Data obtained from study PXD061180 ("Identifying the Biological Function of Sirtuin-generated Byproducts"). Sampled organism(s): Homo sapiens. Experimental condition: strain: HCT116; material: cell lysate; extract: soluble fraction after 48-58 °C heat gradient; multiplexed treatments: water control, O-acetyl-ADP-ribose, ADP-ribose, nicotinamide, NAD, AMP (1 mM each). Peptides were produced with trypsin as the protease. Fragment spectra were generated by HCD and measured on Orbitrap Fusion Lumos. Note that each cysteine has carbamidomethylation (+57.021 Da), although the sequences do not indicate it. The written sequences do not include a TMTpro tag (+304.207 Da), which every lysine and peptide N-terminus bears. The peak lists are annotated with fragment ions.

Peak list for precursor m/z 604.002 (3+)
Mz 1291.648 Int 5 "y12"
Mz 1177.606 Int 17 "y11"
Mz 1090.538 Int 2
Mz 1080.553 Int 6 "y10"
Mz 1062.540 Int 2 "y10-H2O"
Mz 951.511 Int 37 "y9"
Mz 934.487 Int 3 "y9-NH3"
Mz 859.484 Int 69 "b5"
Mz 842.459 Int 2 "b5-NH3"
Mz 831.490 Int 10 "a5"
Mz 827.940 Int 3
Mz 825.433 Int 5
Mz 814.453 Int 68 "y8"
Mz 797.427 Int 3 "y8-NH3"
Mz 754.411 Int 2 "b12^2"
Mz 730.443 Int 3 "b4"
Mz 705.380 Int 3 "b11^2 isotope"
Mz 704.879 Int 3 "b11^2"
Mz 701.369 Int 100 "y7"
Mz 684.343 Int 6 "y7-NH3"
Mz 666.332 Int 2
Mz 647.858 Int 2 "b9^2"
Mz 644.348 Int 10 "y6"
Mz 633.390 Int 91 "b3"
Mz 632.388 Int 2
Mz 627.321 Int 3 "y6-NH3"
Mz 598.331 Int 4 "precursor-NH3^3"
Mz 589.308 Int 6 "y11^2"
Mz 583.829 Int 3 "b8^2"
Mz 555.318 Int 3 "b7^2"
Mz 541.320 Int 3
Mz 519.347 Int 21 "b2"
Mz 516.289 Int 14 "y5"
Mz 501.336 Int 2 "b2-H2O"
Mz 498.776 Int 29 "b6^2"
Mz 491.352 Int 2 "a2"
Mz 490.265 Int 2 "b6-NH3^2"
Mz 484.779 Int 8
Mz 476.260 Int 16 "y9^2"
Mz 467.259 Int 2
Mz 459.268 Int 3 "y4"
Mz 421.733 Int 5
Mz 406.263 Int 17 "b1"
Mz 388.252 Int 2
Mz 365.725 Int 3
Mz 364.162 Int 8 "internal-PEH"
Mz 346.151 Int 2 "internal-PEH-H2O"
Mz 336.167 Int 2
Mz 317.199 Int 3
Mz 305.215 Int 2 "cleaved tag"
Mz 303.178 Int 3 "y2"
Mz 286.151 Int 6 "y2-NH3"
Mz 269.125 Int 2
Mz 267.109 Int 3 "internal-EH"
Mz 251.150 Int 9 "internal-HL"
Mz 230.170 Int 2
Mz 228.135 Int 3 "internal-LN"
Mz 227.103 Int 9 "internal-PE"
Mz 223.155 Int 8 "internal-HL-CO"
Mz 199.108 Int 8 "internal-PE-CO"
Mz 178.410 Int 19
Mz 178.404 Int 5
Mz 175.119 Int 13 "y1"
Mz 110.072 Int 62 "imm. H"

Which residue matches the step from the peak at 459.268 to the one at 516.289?
Taking the difference yields 57.021, in agreement with glycine (G), residue mass 57.021.

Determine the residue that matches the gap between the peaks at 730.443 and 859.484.
Gap: 129.041 | Match: glutamate (E) | Residue mass: 129.043

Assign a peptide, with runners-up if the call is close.
TLNPEHLGQGGVQR
How sure: 99%
Close rivals: -